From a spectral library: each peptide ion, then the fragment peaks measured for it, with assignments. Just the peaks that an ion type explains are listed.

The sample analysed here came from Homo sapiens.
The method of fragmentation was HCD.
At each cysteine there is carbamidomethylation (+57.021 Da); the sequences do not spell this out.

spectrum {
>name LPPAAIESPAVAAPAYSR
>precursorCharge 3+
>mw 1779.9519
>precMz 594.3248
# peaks
[102.055, 121] (immonium E)
[136.076, 123] (immonium Y)
[141.102, 192] (int(PA-CO))
[169.097, 382] (int(PA))
[171.113, 125] (int(AV))
[175.119, 218] (y1)
[183.149, 222] (a2)
[211.144, 212] (b2)
[240.135, 145] (int(PAA))
[297.156, 695] (y5²⁺)
[337.187, 119] (int(PPAA))
[425.214, 151] (y3)
[450.271, 278] (b5)
[496.252, 272] (y4)
[563.356, 164] (b6)
[576.277, 118] (y5-NH3)
[579.315, 121] (int(PPAAIE))
[664.342, 687] (y6)
[692.399, 162] (b7)
[735.380, 999] (y7)
[761.421, 301] (b8-H2O)
[779.431, 354] (b8)
[834.445, 385] (y8)
[905.487, 130] (y9)
[947.521, 884] (b10)
[1046.590, 137] (b11)
}
Chance of being right: 0.90
Competing matches: PLPAAIESPAVAAPAYSR (confidence 0.05)